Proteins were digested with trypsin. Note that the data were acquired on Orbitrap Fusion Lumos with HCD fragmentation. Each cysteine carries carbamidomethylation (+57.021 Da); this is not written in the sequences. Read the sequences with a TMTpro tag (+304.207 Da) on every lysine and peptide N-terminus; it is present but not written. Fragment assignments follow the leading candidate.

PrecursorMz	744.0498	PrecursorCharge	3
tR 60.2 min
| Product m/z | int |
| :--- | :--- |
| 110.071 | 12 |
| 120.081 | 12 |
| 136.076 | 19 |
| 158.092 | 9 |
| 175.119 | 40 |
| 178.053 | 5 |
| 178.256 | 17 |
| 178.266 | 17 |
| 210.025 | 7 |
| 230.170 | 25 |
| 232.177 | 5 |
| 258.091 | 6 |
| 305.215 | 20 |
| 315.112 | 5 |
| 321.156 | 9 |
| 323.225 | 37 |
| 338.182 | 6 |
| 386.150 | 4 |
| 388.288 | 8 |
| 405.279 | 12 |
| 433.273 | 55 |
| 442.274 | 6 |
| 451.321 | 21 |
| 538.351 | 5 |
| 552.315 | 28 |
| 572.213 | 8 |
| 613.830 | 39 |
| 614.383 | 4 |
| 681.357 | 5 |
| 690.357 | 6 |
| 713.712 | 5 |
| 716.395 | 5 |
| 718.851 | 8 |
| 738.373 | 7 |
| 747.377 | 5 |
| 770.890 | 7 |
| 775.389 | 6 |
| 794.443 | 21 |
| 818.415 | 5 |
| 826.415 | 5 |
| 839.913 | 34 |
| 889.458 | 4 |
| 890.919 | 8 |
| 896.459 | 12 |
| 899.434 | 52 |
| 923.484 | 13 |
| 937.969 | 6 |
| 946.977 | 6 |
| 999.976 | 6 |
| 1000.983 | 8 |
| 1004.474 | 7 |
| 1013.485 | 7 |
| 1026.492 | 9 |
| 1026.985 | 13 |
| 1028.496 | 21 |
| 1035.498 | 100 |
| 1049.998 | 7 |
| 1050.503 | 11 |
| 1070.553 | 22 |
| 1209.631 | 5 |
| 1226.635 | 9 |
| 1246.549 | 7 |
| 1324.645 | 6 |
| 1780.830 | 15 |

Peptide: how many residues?
The peptide is 16 residues long.

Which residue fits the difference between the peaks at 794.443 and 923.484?
gap=129.041; residue=glutamate (E); residue mass=129.043

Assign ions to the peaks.
175.119 y_1 +R, 338.182 y_2 +Y, 552.315 y_4 +LT, 681.357 y_5 +E, 794.443 y_6 +L, 923.484 y_7 +E, 1070.553 y_8 +F, 613.830 y_9++ +R, 770.890 y_13++, 899.434 y_15++ +PC, 433.273 b_1 +Q, 690.357 b_3 +PC, 747.377 b_4 +G, 818.415 b_5 +A, 889.458 b_6 +A, 1004.474 b_7 +D, 718.851 b_10++ +RFE, 775.389 b_11++ +L, 839.913 b_12++ +E, 896.459 b_13++ +L, 946.977 b_14++ +T, 158.092 y_1-NH3, 321.156 y_2-NH3, 1209.631 y_9-NH3, 1324.645 y_10-NH3, 1780.830 y_15-NH3, 890.919 y_15-NH3++, 937.969 b_14-H2O++, 405.279 a_1, 738.373 parent-NH3+++, 258.091 internal-PC, 315.112 internal-PCG, 386.150 internal-PCGA, 572.213 internal-PCGAAD, 120.081 imm F, 136.076 imm Y, 305.215 intact tag

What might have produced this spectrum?
QPCGAADRFELELTYR, 0.99